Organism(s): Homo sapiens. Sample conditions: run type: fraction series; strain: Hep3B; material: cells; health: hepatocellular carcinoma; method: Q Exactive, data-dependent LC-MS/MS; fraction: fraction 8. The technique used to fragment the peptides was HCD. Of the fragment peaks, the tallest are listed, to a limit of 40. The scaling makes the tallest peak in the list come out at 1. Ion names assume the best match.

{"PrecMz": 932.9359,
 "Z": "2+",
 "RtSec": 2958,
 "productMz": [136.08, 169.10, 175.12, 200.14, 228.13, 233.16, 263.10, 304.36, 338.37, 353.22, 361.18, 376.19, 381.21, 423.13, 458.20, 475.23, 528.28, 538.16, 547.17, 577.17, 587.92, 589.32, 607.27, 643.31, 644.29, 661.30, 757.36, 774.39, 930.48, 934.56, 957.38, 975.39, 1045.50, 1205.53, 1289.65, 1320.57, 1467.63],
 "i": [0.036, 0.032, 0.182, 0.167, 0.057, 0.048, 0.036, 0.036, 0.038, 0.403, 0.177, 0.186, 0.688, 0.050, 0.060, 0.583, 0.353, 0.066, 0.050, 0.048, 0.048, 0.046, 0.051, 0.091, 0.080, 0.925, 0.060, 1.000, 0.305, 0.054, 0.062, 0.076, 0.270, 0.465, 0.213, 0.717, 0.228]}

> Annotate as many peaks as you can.
175.12 y1, 361.18 y3, 475.23 y4, 661.30 y5, 774.39 y6, 930.48 y8, 1045.50 y9, 1205.53 y10, 1320.57 y11, 1467.63 y12, 458.20 y4-NH3, 644.29 y5-NH3, 757.36 y6-NH3, 381.21 b4-NH3, 528.28 b5-NH3, 643.31 b6-NH3, 975.39 b9-NH3, 263.10 internal-FD, 376.19 internal-LFD, 538.16 internal-FDC[+57.0215]D

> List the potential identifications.
QGVLFDC[+57.0215]DGVLWNGER [98%]

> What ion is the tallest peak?
The ion y6 gives the peak at m/z 774.39; it corresponds to the last 6 residues (LWNGER), charge 1+.

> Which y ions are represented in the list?
y1, y3, y4, y5, y6, y8, y9, y10, y11 and y12.

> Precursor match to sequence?
The m/z should be 932.9360 in theory, so the error is -0.1 ppm.

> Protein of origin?
Chronophin (PDXP, Q96GD0), residues 20 to 35.